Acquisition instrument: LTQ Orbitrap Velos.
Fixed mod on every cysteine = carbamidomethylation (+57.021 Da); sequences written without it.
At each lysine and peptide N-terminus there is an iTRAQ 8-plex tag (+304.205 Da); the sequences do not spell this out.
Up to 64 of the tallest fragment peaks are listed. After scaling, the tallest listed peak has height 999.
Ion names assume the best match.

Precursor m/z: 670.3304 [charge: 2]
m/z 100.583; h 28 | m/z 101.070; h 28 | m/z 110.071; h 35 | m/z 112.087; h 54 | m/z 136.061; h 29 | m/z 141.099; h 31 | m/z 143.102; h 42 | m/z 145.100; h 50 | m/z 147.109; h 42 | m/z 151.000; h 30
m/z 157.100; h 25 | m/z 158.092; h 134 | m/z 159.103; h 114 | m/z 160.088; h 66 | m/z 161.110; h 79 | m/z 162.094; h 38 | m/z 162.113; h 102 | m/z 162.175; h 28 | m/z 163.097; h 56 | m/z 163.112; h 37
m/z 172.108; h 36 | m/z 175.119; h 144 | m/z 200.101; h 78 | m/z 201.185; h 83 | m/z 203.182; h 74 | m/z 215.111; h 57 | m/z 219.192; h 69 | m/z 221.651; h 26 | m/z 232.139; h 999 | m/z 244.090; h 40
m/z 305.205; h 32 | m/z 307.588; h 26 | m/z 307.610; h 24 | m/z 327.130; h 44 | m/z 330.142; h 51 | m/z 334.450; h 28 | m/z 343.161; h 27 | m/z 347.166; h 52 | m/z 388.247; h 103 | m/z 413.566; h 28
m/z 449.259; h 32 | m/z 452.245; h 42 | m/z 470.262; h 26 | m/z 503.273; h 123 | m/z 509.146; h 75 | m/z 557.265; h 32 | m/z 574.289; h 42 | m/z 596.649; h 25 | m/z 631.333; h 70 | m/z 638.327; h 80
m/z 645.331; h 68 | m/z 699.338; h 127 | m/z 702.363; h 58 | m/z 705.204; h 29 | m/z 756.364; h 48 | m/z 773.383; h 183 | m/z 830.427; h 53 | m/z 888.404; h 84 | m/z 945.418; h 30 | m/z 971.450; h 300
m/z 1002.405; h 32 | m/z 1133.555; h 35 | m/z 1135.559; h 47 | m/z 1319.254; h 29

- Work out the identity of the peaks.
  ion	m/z
y_1	175.12
y_2	232.14
y_3	347.17
y_5	574.29
y_6	645.33
y_7	773.38
y_8	888.40
b_1	452.25
y_1-NH3	158.09
y_2-NH3	215.11
y_3-NH3	330.14
y_5-NH3	557.27
y_7-NH3	756.36
b_2-CH4SO	503.27
b_3-CH4SO	631.33
b_4-CH4SO	702.36
b_5-CH4SO	830.43
precursor-CH4SO++	638.33
QA-CO internal	172.11
QA internal	200.10
DQ internal	244.09
QVD internal	343.16
imm Q	101.07
imm R-NH3	112.09
whole tag	305.21

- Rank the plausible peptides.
  M[+15.9949]DQAQVDGR - 0.99

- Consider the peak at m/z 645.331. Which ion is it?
  m/z 645.331 = y_6; the last 6 residues (AQVDGR), charge 1+.